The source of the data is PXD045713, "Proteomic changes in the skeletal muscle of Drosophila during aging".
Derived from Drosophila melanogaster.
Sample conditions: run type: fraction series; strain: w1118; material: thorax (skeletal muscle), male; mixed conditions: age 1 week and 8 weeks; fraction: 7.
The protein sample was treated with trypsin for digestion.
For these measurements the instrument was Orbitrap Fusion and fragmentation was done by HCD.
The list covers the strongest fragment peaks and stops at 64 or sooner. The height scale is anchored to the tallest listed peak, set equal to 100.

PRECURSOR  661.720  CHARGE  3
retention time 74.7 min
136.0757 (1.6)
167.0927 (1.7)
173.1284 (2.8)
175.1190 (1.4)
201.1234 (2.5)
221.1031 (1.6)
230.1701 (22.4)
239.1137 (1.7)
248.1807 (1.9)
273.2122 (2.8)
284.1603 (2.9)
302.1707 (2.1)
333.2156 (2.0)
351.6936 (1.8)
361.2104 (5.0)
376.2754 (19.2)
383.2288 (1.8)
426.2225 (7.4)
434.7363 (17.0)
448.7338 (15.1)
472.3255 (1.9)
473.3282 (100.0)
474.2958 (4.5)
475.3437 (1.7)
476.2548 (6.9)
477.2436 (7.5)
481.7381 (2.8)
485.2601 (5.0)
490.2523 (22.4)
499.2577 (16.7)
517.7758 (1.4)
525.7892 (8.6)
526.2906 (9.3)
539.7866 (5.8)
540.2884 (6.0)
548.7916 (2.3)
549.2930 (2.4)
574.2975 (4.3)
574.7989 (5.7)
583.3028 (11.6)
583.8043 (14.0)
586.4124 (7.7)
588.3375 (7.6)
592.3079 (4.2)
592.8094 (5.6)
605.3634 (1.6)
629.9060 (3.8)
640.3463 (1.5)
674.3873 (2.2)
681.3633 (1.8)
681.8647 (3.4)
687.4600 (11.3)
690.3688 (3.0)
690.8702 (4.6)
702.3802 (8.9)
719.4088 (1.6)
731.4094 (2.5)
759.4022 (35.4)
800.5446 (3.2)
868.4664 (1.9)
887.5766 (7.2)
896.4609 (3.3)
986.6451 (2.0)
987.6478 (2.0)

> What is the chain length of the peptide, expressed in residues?
14 residues.

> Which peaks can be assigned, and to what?
173.1284 (int(TV-CO)) | 201.1234 (int(TV)) | 221.1031 (int(HT-H2O)) | 230.1701 (tag ion) | 239.1137 (int(HT)) | 284.1603 (int(SIT-H2O)) | 302.1707 (int(SIT)) | 333.2156 (a1) | 361.2104 (b1) | 376.2754 (y1) | 448.7338 (b6^2+) | 473.3282 (y2) | 474.2958 (b2) | 490.2523 (b7-H2O^2+) | 499.2577 (b7^2+) | 539.7866 (b8-H2O^2+) | 540.2884 (b8-H2O^2+ isotope) | 548.7916 (b8^2+) | 549.2930 (b8^2+ isotope) | 583.3028 (b9-H2O^2+) | 583.8043 (b9-H2O^2+ isotope) | 586.4124 (y3) | 588.3375 (b3) | 592.3079 (b9^2+) | 592.8094 (b9^2+ isotope) | 674.3873 (a4) | 687.4600 (y4) | 690.3688 (b11-H2O^2+) | 690.8702 (b11-H2O^2+ isotope) | 702.3802 (b4) | 731.4094 (a5) | 759.4022 (b5) | 800.5446 (y5) | 868.4664 (a6) | 887.5766 (y6) | 896.4609 (b6) | 986.6451 (y7) | 987.6478 (y7 isotope)

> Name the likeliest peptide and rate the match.
[TMT6plex]-MINNGHTVSITIPK[TMT6plex]
Estimated probability: 99%

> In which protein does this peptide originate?
Carbonic anhydrase (CG6074-RA, H1UU99), residues 91 to 104; it is shared, with other genes numbering 2.

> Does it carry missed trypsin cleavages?
Missed cleavages: none.

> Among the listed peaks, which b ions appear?
b1, b2, b3, b4, b5, b6, b7, b8 and b9.